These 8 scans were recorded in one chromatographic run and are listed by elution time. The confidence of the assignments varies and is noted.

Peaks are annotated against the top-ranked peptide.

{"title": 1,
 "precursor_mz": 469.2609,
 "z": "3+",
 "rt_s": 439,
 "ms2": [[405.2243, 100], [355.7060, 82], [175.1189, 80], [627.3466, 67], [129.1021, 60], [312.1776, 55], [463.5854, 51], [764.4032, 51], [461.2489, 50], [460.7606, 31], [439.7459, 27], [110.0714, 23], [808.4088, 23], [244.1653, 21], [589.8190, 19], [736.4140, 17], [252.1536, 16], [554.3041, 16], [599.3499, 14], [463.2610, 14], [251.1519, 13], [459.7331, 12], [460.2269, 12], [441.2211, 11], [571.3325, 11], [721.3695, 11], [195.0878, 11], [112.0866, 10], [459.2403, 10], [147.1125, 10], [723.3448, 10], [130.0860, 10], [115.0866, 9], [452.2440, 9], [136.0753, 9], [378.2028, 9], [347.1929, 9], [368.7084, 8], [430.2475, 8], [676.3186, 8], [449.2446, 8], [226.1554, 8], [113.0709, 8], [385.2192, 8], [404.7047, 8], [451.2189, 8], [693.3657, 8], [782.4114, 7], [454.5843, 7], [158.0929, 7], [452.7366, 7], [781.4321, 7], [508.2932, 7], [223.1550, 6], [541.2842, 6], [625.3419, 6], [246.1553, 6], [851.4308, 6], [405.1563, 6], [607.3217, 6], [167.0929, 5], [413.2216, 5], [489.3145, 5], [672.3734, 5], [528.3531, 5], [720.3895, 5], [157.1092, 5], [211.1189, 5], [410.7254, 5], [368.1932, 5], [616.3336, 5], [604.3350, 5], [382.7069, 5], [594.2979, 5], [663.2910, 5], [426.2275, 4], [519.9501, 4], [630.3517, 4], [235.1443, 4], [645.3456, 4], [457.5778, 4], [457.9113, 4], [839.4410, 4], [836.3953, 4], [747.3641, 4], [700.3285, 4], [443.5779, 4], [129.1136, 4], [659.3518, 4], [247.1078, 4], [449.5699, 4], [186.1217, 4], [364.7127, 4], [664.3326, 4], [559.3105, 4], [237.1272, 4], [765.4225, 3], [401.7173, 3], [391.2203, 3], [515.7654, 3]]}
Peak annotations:
175.1189  y1 +R
489.3145  y4 +KVS
604.3350  y5 +D
508.2932  y9++
589.8190  y10++ +Y
401.7173  b7++
459.2403  b8++ +D
616.3336  b11++ +KVS
157.1092  y1-H2O
158.0929  y1-NH3
449.2446  y8-NH3++
659.3518  y11-NH3++
211.1189  b2-NH3
607.3217  b11-H2O++
463.2610  precursor-H2O+++
463.5854  precursor-NH3+++
112.0866  imm(R-NH3)
129.1136  imm(R)
136.0753  imm(Y)
Candidates, best first:
- ARYTGPRDKVSR (45%)

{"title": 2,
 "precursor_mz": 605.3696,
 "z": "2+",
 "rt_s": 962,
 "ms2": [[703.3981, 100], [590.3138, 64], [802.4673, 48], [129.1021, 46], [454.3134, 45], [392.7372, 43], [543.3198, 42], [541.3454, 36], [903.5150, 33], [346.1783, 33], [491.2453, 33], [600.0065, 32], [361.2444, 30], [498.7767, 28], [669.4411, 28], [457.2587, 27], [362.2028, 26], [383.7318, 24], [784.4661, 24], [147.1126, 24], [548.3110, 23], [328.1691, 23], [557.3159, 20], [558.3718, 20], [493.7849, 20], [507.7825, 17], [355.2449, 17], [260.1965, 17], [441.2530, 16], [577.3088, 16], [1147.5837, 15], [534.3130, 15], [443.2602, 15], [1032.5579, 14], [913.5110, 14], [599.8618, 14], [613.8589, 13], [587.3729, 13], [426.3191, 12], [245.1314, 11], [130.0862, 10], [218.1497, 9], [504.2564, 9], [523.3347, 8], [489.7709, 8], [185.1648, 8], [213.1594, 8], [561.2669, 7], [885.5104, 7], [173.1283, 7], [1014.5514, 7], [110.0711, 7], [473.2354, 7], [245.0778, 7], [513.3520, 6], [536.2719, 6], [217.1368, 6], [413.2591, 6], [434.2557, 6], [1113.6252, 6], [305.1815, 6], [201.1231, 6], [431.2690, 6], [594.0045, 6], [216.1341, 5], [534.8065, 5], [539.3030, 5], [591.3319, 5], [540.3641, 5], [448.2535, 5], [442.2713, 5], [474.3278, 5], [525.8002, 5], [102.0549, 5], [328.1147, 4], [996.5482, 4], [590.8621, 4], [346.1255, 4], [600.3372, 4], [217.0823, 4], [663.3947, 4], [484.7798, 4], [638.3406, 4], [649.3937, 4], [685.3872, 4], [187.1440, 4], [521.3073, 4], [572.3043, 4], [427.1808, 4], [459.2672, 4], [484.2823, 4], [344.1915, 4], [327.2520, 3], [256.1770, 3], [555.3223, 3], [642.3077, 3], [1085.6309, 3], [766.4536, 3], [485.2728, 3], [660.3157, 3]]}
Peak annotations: -
Candidates, best first: unknown
Several fragments fit a peptide of similar m/z: RVVVSKDETVIVEGSAK [z=3] - y1 147.1126, y2 218.1497, b2 256.1770, y3 305.1815, b3 355.2449, y4 362.2028, b4 454.3134, y5 491.2453, b5 541.3454, y6 590.3138, b6 669.4411, y7 703.3981, b7 784.4661, y8 802.4673, y9 903.5150, b8 913.5110, b9 1014.5514, y10 1032.5579, b10 1113.6252, y11 1147.5837

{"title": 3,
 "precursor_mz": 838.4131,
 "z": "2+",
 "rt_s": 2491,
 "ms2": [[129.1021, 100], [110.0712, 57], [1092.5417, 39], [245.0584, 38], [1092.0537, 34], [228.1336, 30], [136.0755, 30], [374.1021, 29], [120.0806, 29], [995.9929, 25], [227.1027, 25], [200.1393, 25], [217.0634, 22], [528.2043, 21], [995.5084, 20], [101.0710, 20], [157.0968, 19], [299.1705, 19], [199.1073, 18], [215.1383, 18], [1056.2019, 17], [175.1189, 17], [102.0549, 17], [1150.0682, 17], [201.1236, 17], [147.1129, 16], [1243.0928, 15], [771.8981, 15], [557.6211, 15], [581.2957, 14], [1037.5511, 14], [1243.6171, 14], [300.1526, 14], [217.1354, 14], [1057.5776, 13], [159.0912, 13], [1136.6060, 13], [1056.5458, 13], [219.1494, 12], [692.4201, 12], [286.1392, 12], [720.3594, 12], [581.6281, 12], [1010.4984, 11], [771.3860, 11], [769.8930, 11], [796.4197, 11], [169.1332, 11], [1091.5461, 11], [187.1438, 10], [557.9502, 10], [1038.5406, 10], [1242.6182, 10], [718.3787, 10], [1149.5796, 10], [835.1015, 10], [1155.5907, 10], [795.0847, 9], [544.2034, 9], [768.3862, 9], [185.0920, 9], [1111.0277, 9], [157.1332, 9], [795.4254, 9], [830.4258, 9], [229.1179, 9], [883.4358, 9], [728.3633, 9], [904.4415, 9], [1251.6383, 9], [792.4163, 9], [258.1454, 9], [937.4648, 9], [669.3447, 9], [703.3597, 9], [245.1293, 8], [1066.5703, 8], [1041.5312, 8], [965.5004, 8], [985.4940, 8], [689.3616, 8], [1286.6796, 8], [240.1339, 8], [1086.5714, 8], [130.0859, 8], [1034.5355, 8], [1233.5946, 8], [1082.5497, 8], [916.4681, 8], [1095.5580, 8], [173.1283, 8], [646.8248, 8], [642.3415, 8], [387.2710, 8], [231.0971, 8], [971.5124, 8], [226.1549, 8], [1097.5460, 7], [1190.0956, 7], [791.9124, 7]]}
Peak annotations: -
Candidates, best first: no confident match

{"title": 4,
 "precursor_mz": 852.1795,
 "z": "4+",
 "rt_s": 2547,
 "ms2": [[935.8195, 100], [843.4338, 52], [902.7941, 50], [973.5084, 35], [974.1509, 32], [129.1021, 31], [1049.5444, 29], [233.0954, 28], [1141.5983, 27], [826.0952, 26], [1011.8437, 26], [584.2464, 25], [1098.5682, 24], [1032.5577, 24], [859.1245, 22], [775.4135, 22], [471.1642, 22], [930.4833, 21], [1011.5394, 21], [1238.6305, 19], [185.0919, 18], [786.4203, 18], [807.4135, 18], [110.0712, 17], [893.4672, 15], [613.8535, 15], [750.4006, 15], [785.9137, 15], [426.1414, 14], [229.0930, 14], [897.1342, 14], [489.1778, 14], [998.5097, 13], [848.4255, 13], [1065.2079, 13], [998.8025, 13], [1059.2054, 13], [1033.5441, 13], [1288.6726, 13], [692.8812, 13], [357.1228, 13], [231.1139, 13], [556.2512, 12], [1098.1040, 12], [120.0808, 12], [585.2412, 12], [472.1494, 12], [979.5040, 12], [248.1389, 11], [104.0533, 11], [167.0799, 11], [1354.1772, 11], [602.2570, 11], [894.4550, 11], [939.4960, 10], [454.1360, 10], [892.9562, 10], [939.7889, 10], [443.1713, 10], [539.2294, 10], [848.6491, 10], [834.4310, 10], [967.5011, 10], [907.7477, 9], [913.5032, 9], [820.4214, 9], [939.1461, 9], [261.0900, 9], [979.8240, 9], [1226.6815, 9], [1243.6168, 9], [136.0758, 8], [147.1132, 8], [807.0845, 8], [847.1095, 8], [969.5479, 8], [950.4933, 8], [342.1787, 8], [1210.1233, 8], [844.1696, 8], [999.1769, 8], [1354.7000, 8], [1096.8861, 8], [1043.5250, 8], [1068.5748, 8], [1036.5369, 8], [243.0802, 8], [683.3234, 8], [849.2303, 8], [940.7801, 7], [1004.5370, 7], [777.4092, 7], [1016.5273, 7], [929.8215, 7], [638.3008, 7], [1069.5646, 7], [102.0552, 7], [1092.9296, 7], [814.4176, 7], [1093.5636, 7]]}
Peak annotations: -
Candidates, best first: unidentified

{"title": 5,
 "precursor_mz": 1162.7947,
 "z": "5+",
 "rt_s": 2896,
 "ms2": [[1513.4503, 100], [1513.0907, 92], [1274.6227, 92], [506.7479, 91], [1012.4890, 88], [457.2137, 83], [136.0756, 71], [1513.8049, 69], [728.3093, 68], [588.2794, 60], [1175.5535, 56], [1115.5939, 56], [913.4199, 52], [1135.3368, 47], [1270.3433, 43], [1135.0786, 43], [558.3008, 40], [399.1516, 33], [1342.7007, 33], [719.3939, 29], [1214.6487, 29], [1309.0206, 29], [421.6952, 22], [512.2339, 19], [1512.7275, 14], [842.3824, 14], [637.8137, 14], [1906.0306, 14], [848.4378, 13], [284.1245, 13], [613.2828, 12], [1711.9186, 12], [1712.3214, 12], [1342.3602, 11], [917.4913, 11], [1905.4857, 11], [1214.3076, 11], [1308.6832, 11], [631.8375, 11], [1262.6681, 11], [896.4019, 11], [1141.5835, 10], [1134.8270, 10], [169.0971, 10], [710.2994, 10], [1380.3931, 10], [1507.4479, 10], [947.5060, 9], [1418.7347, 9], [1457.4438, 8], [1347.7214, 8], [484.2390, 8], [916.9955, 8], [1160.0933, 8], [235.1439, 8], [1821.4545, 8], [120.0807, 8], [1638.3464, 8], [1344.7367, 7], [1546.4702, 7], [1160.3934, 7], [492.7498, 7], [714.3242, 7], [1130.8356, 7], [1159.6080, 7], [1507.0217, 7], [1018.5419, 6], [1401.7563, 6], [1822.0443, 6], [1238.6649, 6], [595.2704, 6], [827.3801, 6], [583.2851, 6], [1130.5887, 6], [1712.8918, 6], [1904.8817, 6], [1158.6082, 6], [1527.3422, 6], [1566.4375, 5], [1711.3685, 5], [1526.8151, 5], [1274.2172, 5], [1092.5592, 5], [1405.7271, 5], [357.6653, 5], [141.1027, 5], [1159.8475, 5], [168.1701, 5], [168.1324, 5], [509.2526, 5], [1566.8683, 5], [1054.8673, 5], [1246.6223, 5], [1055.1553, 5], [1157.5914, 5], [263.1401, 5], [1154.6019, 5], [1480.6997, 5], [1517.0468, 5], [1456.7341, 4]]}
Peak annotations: -
Candidates, best first: unassigned

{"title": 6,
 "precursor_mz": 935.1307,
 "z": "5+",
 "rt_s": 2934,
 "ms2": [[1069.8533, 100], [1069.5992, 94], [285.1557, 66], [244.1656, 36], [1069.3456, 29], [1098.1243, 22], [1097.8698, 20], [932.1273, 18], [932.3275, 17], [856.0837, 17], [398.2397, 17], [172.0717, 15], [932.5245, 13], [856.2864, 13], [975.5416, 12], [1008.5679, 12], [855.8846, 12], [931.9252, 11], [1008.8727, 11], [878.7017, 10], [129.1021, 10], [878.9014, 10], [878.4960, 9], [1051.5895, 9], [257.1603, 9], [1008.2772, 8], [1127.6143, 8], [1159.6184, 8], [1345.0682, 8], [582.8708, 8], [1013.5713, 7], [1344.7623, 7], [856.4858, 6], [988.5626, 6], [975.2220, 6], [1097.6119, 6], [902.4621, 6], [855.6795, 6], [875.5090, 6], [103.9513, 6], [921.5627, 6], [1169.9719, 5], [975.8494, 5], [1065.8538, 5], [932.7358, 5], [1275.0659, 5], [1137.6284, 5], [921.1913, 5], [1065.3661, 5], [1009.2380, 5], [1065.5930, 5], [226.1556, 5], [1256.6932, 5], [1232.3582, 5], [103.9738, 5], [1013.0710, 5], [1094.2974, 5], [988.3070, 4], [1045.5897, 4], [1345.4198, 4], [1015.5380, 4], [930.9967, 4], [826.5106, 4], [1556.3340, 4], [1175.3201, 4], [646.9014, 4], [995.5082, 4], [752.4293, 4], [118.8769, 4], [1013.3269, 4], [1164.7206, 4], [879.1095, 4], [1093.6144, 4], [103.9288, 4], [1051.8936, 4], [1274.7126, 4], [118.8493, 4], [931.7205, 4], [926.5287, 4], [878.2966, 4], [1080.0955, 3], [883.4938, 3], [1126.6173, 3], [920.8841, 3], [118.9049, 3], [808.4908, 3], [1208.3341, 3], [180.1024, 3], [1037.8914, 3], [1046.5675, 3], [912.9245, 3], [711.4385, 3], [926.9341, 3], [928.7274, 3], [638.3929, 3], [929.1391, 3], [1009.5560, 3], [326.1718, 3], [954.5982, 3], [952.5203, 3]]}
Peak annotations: -
Candidates, best first: none found

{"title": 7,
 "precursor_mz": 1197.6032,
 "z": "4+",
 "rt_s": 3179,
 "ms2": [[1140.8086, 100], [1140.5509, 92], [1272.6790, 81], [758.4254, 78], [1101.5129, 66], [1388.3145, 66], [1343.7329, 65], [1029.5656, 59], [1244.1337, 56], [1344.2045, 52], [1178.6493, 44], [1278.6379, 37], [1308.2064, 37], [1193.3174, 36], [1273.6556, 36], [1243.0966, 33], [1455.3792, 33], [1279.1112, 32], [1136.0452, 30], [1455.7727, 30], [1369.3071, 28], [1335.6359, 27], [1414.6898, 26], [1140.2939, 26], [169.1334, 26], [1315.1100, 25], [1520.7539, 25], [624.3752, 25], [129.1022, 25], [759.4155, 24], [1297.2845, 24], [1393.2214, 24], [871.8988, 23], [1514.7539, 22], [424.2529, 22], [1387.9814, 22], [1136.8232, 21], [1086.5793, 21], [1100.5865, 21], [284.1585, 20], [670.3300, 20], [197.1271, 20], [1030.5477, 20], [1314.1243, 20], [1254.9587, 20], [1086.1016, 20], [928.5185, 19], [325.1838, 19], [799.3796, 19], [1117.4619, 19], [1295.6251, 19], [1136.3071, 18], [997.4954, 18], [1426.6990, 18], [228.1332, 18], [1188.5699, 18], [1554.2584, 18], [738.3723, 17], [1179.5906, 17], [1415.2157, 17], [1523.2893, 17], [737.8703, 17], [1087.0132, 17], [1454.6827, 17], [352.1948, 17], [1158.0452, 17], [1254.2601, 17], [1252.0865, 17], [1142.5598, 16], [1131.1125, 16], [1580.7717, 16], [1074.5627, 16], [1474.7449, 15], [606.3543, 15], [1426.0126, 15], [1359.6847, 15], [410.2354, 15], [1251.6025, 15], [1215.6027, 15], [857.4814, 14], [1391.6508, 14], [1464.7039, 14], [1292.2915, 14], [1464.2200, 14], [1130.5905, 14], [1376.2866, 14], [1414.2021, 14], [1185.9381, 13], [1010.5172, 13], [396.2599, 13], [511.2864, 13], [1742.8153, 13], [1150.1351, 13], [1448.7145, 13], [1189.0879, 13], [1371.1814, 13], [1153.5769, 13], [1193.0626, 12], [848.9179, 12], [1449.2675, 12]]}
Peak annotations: -
Candidates, best first: no confident match

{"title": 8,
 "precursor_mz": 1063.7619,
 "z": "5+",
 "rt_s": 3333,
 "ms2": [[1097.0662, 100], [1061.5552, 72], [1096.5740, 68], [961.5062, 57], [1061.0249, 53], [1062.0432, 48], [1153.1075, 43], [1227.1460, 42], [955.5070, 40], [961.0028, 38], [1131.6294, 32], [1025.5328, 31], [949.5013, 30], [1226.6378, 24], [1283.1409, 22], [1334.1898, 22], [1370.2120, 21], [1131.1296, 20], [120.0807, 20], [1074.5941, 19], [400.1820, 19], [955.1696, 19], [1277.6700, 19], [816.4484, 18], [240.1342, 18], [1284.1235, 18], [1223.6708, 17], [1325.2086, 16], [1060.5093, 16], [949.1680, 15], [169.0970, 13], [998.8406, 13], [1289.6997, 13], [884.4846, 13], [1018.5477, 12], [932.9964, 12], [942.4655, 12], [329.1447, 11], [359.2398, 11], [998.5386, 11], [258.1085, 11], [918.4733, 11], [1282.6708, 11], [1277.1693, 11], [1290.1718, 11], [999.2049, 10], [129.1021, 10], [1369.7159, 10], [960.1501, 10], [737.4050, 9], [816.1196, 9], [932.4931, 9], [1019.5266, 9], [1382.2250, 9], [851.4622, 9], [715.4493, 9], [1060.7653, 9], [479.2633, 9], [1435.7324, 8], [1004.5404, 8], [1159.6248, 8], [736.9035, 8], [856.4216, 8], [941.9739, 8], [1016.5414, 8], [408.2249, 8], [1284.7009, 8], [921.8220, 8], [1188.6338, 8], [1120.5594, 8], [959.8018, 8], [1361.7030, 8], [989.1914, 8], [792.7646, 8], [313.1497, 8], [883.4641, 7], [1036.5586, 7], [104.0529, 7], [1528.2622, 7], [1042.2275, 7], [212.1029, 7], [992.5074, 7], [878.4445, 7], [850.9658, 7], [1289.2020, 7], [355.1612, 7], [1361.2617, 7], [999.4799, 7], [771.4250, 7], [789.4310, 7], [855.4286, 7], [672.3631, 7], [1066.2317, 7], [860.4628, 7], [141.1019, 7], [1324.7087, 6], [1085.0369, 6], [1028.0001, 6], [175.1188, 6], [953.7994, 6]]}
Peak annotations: -
Candidates, best first: none found

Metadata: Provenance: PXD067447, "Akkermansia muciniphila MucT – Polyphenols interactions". Sample organism: Akkermansia muciniphila ATCC BAA-835. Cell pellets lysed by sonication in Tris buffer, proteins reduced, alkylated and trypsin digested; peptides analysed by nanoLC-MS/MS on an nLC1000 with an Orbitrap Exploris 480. The sample: strain: MucT (ATCC BAA-835); material: cells; medium: basal medium; treatment: vehicle control; time: 12 h. The proteins were cleaved with trypsin. Instrument = Orbitrap Exploris 480; fragmentation = HCD.